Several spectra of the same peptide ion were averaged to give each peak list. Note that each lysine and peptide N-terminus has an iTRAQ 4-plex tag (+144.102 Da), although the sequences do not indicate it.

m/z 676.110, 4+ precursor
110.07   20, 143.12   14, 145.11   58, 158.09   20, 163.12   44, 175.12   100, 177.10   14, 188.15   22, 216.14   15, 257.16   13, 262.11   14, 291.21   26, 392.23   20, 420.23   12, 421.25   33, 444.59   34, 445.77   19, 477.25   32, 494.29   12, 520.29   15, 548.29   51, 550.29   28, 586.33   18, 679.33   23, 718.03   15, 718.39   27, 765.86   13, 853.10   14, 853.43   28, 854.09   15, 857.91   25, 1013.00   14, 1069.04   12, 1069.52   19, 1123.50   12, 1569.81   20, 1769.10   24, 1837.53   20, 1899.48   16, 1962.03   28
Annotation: y1 +R = 175.12, y3 +FV = 421.25, y4 +E = 550.29, y5 +E = 679.33, y9 = 1123.50, y13^2+ = 765.86, y15^2+ +PS = 857.91, b1 +A = 216.14, b3 +GF = 420.23, b4 +G = 477.25, b5 +A = 548.29, b7 +LG = 718.39, b9^2+ +IR = 494.29, b11^2+ +PS = 586.33, b20^3+ = 718.03, y1-17 = 158.09, y2-17 = 257.16, y19-17^2+ = 1069.04, a1 = 188.15, a3 = 392.23, a5 = 520.29, int. GFG = 262.11, intact tag = 145.11, y19-17^2+ isotope = 1069.52
Possible identities:
1. AGFGALGIRPSPPGREESVEEFVR, 0.99
PTMs: only the fixed ones
Elemental formula: C117[13C]3H189N34[15N]O36
Theoretical neutral mass: 2700.4105 Da
Source protein: Protoporphyrinogen oxidase 1, chloroplastic (PPOX1, P55826)
Order taken from the database: G2-F3, L6-G7, I8-R9, P10-S11, P12-R15, E16-V19, F22-V23

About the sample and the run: The sample comes from Arabidopsis thaliana. The fragmentation method was HCD.